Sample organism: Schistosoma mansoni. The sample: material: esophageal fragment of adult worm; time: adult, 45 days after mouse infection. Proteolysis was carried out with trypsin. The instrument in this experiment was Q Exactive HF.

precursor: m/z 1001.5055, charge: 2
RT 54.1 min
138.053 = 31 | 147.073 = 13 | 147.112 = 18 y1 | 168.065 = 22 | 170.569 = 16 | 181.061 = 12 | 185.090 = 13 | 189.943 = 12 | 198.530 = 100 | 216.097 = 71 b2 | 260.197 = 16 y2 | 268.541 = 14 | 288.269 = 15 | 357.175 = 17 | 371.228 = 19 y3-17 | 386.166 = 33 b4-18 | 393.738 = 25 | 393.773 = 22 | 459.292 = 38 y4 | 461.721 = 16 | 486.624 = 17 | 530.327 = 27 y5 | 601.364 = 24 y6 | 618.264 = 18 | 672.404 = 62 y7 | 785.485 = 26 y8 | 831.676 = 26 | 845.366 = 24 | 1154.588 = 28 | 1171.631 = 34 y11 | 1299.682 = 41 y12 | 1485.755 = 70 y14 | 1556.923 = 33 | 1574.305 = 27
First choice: SQSTIDAQQEELAAAAQLK
Assignment confidence: firm
Competing matches: none
Molecular formula: C83H140N24O33
Calculated monoisotopic mass: 2001.0015 Da
Matched intensity: 49%
Bond coverage: 11 of 18
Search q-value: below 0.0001
Protein: MFS domain-containing protein (A0A3Q0KP03)